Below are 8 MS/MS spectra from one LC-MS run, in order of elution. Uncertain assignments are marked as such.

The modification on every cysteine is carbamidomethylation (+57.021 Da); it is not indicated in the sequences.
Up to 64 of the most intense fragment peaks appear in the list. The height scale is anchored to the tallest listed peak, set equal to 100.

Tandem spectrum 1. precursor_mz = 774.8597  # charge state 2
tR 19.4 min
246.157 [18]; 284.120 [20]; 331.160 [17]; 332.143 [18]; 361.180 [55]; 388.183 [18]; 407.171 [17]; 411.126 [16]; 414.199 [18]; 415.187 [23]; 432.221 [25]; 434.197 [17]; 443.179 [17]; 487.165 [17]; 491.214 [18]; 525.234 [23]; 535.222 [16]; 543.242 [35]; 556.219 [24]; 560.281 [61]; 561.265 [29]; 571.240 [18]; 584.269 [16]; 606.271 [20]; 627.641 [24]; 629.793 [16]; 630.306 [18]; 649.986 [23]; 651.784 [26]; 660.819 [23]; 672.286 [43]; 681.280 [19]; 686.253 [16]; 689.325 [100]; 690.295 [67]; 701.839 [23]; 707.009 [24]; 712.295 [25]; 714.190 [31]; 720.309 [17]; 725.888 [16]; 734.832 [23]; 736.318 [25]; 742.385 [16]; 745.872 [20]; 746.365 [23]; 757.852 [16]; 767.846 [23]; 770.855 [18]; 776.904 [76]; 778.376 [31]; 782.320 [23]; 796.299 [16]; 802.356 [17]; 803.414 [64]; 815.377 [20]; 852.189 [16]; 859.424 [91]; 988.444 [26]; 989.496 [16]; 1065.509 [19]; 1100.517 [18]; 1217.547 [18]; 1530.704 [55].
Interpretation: Q[+0.9840]TTTQEGIEQADAR (95%); alternatively QTTTQ[+0.9840]EGIEQADAR (5%)
The peaks do not settle the modification site.
Error: -1.0 ppm; From protein: non-specific protein-tyrosine kinase (CCNA_00163, A0A0H3C4L4); Observed mass: 1547.705 Da; Order not fixed by the main ion series: Q1-T3, T4-E6, G7-I8, A13-R14
Fragment assignments for the leading candidate: 689.325 (y6); 859.424 (y8); 690.295 (b6); 560.281 (y5); 361.180 (y3); 672.286 (b6-H2O); 543.242 (b5-H2O); 432.221 (y4); 701.839 (y13-NH3²⁺); 415.187 (b4-H2O); 246.157 (y2); 332.143 (b3); 331.160 (internal TTQ)

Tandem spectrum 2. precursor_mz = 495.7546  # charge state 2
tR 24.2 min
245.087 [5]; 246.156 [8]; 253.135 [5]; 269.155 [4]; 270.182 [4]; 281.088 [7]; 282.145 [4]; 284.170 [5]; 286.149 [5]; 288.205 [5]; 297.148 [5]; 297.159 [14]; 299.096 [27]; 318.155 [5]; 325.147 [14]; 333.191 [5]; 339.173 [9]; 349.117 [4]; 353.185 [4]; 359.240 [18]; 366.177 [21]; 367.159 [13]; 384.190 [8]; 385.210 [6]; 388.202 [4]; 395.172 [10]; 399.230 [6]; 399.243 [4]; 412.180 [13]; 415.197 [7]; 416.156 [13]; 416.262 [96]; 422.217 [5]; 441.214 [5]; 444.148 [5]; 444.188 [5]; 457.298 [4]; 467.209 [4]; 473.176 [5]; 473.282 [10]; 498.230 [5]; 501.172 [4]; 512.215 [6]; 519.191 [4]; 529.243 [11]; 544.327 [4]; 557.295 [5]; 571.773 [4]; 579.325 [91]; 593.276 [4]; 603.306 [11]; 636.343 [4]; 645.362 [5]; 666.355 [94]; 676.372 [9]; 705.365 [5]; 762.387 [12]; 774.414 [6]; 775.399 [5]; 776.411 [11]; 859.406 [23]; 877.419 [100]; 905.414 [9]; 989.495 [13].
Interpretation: LD[-18.0106]GGSYGLAR (25%); alternatively LDGGS[-18.0106]YGLAR (15%); alternatively IDGGS[-18.0106]YGLAR (15%)
Observed mass: 989.495 Da
Fragment assignments for the leading candidate: 877.419 (y9); 416.262 (y4); 666.355 (y6); 579.325 (y5); 299.096 (internal D[-18.0106]GGS); 859.406 (y9-H2O); 359.240 (y3); 325.147 (b4); 412.180 (b5); 762.387 (y8-H2O); 246.156 (y2); 384.190 (a5); 399.230 (y4-NH3); 705.365 (y7-H2O); 353.185 (y7-H2O²⁺)

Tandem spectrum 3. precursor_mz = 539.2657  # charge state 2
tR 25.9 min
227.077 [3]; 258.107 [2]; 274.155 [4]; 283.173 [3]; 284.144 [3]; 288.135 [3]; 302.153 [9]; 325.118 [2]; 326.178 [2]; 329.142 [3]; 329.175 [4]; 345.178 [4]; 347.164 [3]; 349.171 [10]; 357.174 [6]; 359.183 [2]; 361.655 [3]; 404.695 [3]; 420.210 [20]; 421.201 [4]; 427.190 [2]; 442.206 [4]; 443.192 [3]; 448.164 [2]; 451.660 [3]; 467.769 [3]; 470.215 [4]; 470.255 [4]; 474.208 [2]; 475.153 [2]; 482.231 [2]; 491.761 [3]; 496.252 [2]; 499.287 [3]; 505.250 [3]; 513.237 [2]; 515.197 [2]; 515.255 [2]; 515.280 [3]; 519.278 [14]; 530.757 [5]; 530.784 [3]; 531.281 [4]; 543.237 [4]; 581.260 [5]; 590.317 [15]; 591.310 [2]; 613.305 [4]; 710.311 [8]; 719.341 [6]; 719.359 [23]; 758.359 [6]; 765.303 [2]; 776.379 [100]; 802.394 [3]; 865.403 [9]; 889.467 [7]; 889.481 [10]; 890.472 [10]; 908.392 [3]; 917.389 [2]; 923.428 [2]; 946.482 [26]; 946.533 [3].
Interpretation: MGIGEAVADSK (99%)
Error: -0.3 ppm; From protein: Large ribosomal subunit protein uL5 (rplE, B8H4E6); Observed mass: 1076.517 Da; Order not fixed by the main ion series: D9-K11
Fragment assignments: 776.379 (y8); 946.482 (y10); 719.359 (y7); 420.210 (y4); 590.317 (y6); 519.278 (y5); 349.171 (y3); 302.153 (b3); 889.467 (y9); 758.359 (y8-H2O); 530.757 (precursor-NH3²⁺); 274.155 (a3); 284.144 (b3-H2O); 258.107 (internal GEA)

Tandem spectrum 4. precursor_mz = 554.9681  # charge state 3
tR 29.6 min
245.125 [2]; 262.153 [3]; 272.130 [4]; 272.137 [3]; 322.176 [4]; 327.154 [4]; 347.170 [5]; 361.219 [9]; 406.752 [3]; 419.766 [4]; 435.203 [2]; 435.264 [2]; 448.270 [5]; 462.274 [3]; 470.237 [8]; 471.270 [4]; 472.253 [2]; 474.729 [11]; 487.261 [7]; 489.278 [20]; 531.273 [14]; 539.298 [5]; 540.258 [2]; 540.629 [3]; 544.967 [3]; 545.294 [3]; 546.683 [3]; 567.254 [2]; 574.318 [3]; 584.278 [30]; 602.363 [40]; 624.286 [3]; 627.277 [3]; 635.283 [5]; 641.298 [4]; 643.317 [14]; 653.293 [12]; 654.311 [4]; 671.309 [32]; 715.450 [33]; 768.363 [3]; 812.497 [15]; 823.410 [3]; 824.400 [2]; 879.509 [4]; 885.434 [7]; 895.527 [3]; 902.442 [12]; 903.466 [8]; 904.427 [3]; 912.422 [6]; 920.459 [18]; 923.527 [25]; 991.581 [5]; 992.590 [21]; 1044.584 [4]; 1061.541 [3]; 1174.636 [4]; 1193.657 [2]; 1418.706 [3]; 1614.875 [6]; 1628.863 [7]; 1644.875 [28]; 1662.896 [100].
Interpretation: RDPTNSPT[-18.0106]PLIQVSR (90%)
Error: -1.5 ppm; From protein: TonB-dependent outer membrane receptor ChvT (chvT, A0A0H3CCA6); Observed mass: 1661.882 Da; Order not fixed by the main ion series: R1-D2, P3-T4, S14-R15
Fragment assignments: 1662.896 (precursor); 602.363 (y5); 715.450 (y6); 671.309 (b6); 584.278 (b5); 992.590 (y9); 489.278 (y4); 812.497 (y7); 643.317 (a6); 531.273 (b10²⁺); 653.293 (b6-H2O); 474.729 (b9²⁺); 361.219 (y3); 470.237 (b4); 448.270 (y8²⁺); 471.270 (y4-H2O); 1174.636 (b11); 327.154 (b6-H2O²⁺); 272.137 (b2); 895.527 (y8); 1061.541 (b10); 262.153 (y2); 768.363 (b7); 406.752 (y7²⁺); 472.253 (y4-NH3); 245.125 (y2-NH3); 567.254 (b5-NH3); 1193.657 (y11)

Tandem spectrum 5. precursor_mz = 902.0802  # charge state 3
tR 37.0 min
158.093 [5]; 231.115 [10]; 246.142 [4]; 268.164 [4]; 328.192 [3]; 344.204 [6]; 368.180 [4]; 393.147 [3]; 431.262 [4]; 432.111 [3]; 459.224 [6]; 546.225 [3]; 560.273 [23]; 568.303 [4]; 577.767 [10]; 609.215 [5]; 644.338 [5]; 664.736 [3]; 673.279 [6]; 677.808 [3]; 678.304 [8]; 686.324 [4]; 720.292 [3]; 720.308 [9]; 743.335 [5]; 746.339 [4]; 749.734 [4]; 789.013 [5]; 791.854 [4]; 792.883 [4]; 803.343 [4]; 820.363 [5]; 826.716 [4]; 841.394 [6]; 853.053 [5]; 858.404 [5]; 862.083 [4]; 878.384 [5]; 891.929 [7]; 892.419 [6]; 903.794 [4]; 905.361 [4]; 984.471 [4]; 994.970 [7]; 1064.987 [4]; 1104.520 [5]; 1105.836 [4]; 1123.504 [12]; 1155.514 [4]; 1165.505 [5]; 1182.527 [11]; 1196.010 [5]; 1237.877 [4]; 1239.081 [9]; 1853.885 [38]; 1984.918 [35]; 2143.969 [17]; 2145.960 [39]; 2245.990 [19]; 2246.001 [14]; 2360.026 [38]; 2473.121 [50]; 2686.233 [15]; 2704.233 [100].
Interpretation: MVLDTCMATVGAVSNPDHMN[+0.9840]QNLGK (50%); alternatively MVLDTCMATVGAVSNPDHMNQ[+0.9840]NLGK (35%)
The peaks do not settle the modification site.
From protein: Large ribosomal subunit protein uL2 (rplB, B8H4D7); Observed mass: 2703.219 Da
Fragment assignments for the leading candidate: 2704.233 (precursor); 1853.885 (y18); 1984.918 (y19); 560.273 (b5); 2246.001 (y21); 1123.504 (y21²⁺); 231.115 (b2); 577.767 (y10²⁺); 720.308 (b6); 678.304 (y12²⁺); 891.929 (y17²⁺); 841.394 (y16²⁺); 344.204 (b3); 459.224 (b4); 858.404 (y24³⁺); 791.854 (y15²⁺); 431.262 (y4)

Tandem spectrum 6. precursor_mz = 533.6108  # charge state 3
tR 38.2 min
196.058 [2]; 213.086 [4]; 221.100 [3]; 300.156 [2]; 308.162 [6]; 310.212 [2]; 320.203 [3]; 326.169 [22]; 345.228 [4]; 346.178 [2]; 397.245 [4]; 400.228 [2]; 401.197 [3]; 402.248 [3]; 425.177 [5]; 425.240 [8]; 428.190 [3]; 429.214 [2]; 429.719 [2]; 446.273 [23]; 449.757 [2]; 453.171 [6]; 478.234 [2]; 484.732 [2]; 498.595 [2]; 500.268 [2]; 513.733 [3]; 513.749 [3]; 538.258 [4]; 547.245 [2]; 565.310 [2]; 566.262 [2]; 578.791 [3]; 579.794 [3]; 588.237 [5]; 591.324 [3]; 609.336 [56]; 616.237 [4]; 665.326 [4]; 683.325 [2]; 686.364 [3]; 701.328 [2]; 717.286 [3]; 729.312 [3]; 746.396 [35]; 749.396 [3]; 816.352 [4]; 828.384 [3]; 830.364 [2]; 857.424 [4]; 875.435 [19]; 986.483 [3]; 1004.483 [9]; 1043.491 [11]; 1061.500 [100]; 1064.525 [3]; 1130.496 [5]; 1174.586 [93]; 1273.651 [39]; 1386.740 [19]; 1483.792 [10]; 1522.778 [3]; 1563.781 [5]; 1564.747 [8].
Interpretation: DPLVIGEEHYTVAR (99%)
Error: +0.3 ppm; From protein: ATP synthase subunit beta (atpD, Q9A2V9); Observed mass: 1597.811 Da; Order not fixed by the main ion series: V12-R14
Fragment assignments: 1061.500 (y9); 1174.586 (y10); 609.336 (y5); 1273.651 (y11); 746.396 (y6); 446.273 (y4); 326.169 (b3); 1386.740 (y12); 875.435 (y7); 1043.491 (y9-H2O); 1483.792 (y13); 1004.483 (y8); 425.240 (b4); 453.171 (internal GEEH); 308.162 (b3-H2O); 213.086 (b2); 857.424 (y7-H2O); 397.245 (a4); 345.228 (y3); 591.324 (y5-H2O); 578.791 (y10-H2O²⁺); 310.212 (internal PLV); 300.156 (internal IGE); 429.214 (y7-H2O²⁺)

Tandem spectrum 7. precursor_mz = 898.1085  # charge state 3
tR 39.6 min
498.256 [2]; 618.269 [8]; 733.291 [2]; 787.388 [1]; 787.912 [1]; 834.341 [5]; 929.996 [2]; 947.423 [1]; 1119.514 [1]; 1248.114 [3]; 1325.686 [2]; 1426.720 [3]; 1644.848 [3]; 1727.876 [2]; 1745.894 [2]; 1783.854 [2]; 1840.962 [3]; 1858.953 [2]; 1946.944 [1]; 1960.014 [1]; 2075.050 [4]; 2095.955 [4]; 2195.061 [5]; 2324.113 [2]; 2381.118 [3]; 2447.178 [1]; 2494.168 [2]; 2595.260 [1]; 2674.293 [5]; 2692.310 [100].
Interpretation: PTLGETFRPPTQTFATITDPCDAR (99%)
Error: +2.7 ppm; From protein: TonB-dependent outer membrane receptor ChvT (chvT, A0A0H3CCA6); Observed mass: 2691.304 Da; Order not fixed by the main ion series: T6-F7, R8-Q12, P20-D22, A23-R24
Fragment assignments: 2692.310 (precursor); 618.269 (y5); 834.341 (y7); 2195.061 (y19); 2075.050 (b19); 2381.118 (y21); 1840.962 (b17-H2O); 1426.720 (b13); 1644.848 (b15); 733.291 (y6); 1745.894 (b16); 929.996 (b17²⁺); 1325.686 (b12); 1858.953 (b17); 2494.168 (y22); 1727.876 (b16-H2O); 498.256 (b5); 2324.113 (y20); 2447.178 (b22); 1946.944 (y17); 947.423 (y8); 1960.014 (b18); 1119.514 (y10); 2595.260 (y23)

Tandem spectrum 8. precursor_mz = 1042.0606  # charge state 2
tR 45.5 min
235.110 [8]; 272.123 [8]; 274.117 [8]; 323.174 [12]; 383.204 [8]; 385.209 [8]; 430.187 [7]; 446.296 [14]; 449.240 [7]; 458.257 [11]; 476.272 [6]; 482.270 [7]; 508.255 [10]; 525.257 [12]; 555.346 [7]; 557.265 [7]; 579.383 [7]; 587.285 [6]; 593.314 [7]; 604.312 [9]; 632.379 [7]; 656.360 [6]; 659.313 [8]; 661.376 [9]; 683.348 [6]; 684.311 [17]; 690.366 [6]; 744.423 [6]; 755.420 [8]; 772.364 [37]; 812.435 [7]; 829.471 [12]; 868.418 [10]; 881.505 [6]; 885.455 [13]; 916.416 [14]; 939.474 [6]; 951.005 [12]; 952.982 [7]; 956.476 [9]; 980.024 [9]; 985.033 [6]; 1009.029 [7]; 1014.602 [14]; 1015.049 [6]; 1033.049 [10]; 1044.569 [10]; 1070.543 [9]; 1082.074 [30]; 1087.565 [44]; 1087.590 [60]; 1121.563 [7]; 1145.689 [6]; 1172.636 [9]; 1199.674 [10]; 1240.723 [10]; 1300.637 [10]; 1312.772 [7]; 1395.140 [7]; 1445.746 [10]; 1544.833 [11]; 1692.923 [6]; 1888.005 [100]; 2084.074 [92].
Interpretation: ALMAAQ[+0.9840]NAIANPLLDEVSLK (75%)
Observed mass: 2082.107 Da
Fragment assignments: 772.364 (b8); 446.296 (y4); 885.455 (b9); 1033.049 (precursor-H2O²⁺); 868.418 (b9-NH3); 587.285 (b6); 690.366 (y6)

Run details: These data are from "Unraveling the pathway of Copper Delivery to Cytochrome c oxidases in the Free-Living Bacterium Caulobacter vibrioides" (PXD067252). The analysed material came from Caulobacter vibrioides NA1000. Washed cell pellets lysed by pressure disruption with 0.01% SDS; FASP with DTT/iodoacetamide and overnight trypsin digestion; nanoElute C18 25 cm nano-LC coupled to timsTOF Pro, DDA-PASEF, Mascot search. Sample conditions: strain: NA1000; material: whole cells. The protease here was trypsin. Spectra from timsTOF Pro.